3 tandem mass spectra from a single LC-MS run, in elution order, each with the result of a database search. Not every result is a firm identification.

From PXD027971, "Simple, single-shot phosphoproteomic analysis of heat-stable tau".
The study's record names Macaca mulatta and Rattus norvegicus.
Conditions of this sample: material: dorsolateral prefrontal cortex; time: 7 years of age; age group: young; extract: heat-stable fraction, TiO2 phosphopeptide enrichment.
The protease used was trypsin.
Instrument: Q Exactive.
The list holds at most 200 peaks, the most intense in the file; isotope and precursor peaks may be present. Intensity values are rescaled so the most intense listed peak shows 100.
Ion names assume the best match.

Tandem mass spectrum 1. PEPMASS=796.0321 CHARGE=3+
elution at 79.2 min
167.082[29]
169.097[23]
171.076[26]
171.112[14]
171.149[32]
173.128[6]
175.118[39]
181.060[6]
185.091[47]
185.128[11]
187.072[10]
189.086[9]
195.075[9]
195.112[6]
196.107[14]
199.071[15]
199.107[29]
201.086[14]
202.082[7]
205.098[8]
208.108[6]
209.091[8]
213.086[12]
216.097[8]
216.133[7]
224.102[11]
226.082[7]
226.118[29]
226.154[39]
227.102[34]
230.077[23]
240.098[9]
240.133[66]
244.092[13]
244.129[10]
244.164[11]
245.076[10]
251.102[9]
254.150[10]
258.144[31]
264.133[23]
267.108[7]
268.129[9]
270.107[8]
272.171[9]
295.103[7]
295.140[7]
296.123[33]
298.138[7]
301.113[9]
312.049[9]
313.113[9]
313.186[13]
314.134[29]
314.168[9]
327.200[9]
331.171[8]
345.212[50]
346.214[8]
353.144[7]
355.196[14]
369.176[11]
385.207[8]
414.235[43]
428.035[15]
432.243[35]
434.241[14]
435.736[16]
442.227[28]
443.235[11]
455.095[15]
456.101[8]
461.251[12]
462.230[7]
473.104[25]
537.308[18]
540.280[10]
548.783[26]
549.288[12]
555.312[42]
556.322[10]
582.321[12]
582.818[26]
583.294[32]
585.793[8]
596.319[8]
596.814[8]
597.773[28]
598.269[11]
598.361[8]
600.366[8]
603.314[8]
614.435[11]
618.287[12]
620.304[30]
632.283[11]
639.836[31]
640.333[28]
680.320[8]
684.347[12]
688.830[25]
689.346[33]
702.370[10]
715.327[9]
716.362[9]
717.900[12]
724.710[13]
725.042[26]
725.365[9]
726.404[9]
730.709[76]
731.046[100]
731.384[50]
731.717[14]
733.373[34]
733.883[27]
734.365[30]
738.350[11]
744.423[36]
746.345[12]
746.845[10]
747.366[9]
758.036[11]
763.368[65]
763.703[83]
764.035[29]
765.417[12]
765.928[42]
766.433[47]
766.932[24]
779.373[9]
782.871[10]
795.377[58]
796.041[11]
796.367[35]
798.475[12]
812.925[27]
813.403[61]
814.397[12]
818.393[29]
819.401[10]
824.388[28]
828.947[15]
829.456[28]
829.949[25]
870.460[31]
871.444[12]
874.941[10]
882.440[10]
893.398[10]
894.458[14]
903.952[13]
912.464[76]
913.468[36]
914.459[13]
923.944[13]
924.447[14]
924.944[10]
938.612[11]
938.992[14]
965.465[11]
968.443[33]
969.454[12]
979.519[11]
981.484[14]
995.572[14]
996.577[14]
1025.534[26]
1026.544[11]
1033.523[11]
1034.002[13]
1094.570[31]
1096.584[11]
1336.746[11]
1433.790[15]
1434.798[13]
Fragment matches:
* 345.212 = y3+
* 432.243 = y4+
* 744.423 = y7+
* 968.443 = y9+
* 597.773 = y11++
* 185.091 = b2+
* 314.134 = b3+
* 442.227 = b4+
* 555.312 = b5+
* 684.347 = b6+
* 813.403 = b7+
* 912.464 = b8+
* 327.200 = y3-H2O+
* 414.235 = y4-H2O+
* 726.404 = y7-H2O+
* 870.460 = y9-H3PO4+
* 435.736 = y9-H3PO4++
* 548.783 = y11-H3PO4++
* 632.283 = y12-H3PO4++
* 688.830 = y13-H3PO4++
* 738.350 = y14-H3PO4++
* 923.944 = y17-H3PO4++
* 167.082 = b2-H2O+
* 296.123 = b3-H2O+
* 537.308 = b5-H2O+
* 894.458 = b8-H2O+
* 1094.570 = b10-H3PO4+
* 596.319 = b11-H3PO4++
* 689.346 = b13-H3PO4++
* 763.368 = prec-H3PO4+++
* 313.186 = internal-PSK
* 355.196 = internal-PEK
* 346.214 = y3+ 13C
* 549.288 = y11-H3PO4++ 13C
* 598.269 = y11++ 13C
* 763.703 = prec-H3PO4+++ 13C
* 764.035 = prec-H3PO4+++ 13C2
* 913.468 = b8+ 13C
* 924.447 = y17-H3PO4++ 13C
* 924.944 = y17-H3PO4++ 13C2
* 969.454 = y9+ 13C
Proposed sequence: SPEKIEEVLS[Phospho]PEGS[Phospho]PSKSPTK, 0.85; alternatively SPEKIEEVLS[Phospho]PEGSPSKS[Phospho]PTK, 0.05
The site of the modification is ambiguous.
Monoisotopic mass: 2385.0754 Da

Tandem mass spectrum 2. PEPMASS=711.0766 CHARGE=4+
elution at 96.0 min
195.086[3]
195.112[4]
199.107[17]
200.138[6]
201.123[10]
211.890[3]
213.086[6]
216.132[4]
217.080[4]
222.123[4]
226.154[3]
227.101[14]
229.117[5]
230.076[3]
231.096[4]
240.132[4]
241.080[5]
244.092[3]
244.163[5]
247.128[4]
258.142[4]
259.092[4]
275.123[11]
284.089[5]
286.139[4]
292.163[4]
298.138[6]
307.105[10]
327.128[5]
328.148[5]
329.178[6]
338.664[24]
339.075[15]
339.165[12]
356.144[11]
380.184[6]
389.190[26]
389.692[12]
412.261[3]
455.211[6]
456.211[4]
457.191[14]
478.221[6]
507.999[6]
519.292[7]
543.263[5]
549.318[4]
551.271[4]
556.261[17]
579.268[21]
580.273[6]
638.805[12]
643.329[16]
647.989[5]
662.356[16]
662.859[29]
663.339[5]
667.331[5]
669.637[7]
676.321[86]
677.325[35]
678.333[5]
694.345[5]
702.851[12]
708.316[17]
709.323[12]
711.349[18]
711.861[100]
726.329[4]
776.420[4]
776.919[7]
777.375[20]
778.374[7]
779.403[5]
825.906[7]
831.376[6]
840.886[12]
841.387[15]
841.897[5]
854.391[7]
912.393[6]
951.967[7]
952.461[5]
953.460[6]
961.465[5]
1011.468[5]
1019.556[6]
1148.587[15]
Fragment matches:
* 478.221 = y4+
* 579.268 = y5+
* 676.321 = y6+
* 338.664 = y6++
* 777.375 = y7+
* 389.190 = y7++
* 199.107 = b2+
* 328.148 = b3+
* 457.191 = b4+
* 556.261 = b5+
* 912.393 = b15++
* 380.184 = y7-H2O++
* 951.967 = y16-H2O++
* 726.329 = b7-H3PO4+
* 286.139 = internal-PTS
* 356.144 = internal-PEE
* 455.211 = internal-PEEV
* 339.165 = y6++ 13C
* 389.692 = y7++ 13C
* 580.273 = y5+ 13C
* 677.325 = y6+ 13C
* 678.333 = y6+ 13C2
* 778.374 = y7+ 13C
* 952.461 = y16-H2O++ 13C
Proposed sequence: TPEEVST[Phospho]PPEEDRLYLQTPTSSER, 0.35; alternatively TPEEVSTPPEEDRLY[Phospho]LQTPTSSER, 0.30; alternatively TPEEVS[Phospho]TPPEEDRLYLQTPTSSER, 0.15; alternatively TPEEVSTPPEEDRLYLQT[Phospho]PTSSER, 0.05
The site of the modification is ambiguous.

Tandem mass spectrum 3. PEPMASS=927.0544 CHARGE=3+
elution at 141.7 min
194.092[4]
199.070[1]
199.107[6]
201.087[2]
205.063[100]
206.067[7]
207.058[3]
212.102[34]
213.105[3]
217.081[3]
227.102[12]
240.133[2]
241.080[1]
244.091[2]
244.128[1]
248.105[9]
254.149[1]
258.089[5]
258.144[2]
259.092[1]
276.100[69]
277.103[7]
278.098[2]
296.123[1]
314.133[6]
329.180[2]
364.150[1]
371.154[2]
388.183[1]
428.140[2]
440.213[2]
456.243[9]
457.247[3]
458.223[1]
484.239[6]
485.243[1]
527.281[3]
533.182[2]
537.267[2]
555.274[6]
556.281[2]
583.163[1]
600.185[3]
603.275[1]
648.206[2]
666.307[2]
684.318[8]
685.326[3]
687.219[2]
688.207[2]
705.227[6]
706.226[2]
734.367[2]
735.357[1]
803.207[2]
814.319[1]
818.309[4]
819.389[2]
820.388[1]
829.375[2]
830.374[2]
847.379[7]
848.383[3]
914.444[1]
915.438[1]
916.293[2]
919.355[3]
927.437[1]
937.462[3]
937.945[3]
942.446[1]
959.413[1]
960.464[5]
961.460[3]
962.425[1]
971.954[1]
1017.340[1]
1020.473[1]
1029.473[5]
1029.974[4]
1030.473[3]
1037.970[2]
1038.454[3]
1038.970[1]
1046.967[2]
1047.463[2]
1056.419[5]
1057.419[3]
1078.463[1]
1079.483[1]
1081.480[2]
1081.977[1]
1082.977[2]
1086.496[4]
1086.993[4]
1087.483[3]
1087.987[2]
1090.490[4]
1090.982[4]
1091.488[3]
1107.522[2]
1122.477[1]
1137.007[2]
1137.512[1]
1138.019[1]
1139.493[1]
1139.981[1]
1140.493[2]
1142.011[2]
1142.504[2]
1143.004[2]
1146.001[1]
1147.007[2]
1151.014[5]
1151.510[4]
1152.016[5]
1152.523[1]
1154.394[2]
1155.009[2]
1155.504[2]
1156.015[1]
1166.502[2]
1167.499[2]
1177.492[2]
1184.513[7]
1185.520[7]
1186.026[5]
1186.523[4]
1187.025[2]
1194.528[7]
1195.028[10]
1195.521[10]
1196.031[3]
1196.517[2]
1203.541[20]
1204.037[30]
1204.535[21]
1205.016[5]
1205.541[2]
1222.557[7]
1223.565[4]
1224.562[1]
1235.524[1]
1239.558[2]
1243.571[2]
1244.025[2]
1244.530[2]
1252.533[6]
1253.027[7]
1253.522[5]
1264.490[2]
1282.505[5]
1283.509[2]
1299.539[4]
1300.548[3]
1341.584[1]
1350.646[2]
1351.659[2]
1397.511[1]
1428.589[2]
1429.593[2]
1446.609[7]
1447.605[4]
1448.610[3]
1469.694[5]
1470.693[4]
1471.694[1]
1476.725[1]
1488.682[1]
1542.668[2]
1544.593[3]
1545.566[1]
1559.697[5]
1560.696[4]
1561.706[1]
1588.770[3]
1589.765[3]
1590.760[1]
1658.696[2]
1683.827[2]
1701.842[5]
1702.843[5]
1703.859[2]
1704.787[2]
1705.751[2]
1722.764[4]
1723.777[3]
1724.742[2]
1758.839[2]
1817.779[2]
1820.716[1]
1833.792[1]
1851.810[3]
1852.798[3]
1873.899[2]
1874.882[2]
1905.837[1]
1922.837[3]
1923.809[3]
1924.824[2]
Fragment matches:
* 803.207 = y7+
* 916.293 = y8+
* 1017.340 = y9+
* 1154.394 = y10+
* 1282.505 = y11+
* 1397.511 = y12+
* 1544.593 = y13+
* 1820.716 = y15+
* 1139.493 = y20++
* 1252.533 = y22++
* 205.063 = b2+
* 276.100 = b3+
* 959.413 = b10+
* 1122.477 = b11+
* 217.081 = y2-H3PO4+
* 533.182 = y5-H3PO4+
* 648.206 = y6-H3PO4+
* 705.227 = y7-H3PO4+
* 818.309 = y8-H3PO4+
* 919.355 = y9-H3PO4+
* 1056.419 = y10-H3PO4+
* 1184.513 = y11-H3PO4+
* 1264.490 = y11-H2O+
* 1299.539 = y12-H3PO4+
* 1446.609 = y13-H3PO4+
* 1559.697 = y14-H3PO4+
* 1722.764 = y15-H3PO4+
* 1851.810 = y16-H3PO4+
* 1922.837 = y17-H3PO4+
* 1046.967 = y19-H3PO4++
* 1090.490 = y20-H3PO4++
* 1155.009 = y21-H3PO4++
* 1203.541 = y22-H3PO4++
* 1244.025 = y22-NH3++
* 212.102 = b3-CH4SO+
* 258.089 = b3-H2O+
* 1167.499 = b22-NH3++
* 248.105 = a3+
* 199.107 = internal-PE-CO
* 201.087 = internal-AE
* 227.102 = internal-PE
* 240.133 = internal-SGL-H2O
* 244.091 = internal-NE
* 244.128 = internal-DK
* 258.144 = internal-SGL
* 296.123 = internal-PES-H2O
* 314.133 = internal-PES
* 329.180 = internal-SGLA
* 364.150 = internal-AEY
* 371.154 = internal-PESG
* 484.239 = internal-PESGL
* 555.274 = internal-PESGLA
* 206.067 = b2+ 13C
* 213.105 = b3-CH4SO+ 13C
* 259.092 = b3-H2O+ 13C
* 277.103 = b3+ 13C
* 485.243 = internal-PESGL 13C
* 556.281 = internal-PESGLA 13C
* 706.226 = y7-H3PO4+ 13C
* 1047.463 = y19-H3PO4++ 13C
* 1057.419 = y10-H3PO4+ 13C
* 1090.982 = y20-H3PO4++ 13C
* 1091.488 = y20-H3PO4++ 13C2
* 1155.504 = y21-H3PO4++ 13C
* 1156.015 = y21-H3PO4++ 13C2
* 1185.520 = y11-H3PO4+ 13C
* 1186.523 = y11-H3PO4+ 13C2
* 1204.037 = y22-H3PO4++ 13C
* 1204.535 = y22-H3PO4++ 13C2
* 1244.530 = y22-NH3++ 13C
* 1253.027 = y22++ 13C
* 1253.522 = y22++ 13C2
* 1283.509 = y11+ 13C
* 1300.548 = y12-H3PO4+ 13C
* 1447.605 = y13-H3PO4+ 13C
* 1448.610 = y13-H3PO4+ 13C2
* 1560.696 = y14-H3PO4+ 13C
* 1561.706 = y14-H3PO4+ 13C2
* 1723.777 = y15-H3PO4+ 13C
* 1852.798 = y16-H3PO4+ 13C
Proposed sequence: M[Oxidation]GAPESGLAEYLFDKHTLGDSDNES[Phospho], 0.85; alternatively M[Oxidation]GAPESGLAEYLFDKHTLGDS[Phospho]DNES, 0.10
The site of the modification is ambiguous.
Monoisotopic mass: 2778.1368 Da